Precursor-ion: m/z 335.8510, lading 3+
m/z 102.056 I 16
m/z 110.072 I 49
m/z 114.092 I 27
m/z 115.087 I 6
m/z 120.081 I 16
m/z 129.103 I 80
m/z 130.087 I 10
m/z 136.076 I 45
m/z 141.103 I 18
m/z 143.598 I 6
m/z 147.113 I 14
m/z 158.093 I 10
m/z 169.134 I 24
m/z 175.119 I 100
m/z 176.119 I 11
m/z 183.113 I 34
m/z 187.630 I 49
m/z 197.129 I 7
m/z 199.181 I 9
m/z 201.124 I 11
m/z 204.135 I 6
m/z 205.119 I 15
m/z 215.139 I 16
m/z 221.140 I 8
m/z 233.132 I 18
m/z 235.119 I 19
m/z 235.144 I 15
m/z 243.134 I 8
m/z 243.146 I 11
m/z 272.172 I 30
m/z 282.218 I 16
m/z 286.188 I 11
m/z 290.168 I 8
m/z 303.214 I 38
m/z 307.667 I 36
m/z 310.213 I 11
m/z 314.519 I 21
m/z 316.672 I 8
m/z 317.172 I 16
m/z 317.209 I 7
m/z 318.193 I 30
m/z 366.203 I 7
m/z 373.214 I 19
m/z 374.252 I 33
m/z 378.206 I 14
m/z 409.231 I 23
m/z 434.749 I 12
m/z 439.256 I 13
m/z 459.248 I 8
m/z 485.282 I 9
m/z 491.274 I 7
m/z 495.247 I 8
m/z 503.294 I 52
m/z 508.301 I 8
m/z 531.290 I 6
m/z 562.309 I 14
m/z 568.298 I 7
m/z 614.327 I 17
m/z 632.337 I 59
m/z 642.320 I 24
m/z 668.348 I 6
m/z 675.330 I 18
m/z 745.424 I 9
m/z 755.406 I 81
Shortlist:
1. M(+15.99)IIEEAKR 0.99
PTMs: oxidation on M1; Calculated monoisotopic mass: 1004.5325 Da; Precursor error: -1.3 ppm; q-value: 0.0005; Order not fixed by the main ion series: M1-I2
Annotation:
175.119  y1 +R
303.214  y2 +K
374.252  y3 +A
187.630  y3 2+
503.294  y4 +E
632.337  y5 +E
316.672  y5 2+
745.424  y6 +I
373.214  y6 2+
158.093  y1-NH3
286.188  y2-NH3
143.598  y2-NH3 2+
485.282  y4-H2O
243.146  y4-H2O 2+
614.327  y5-H2O
307.667  y5-H2O 2+
197.129  b2-CH4SO
310.213  b3-CH4SO
439.256  b4-CH4SO
568.298  b5-CH4SO
233.132  a2
314.519  prec-CH4SO 3+
102.056  immonium E

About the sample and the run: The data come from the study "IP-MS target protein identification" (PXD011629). Proteolytic enzyme: trypsin. The fragments were produced by HCD.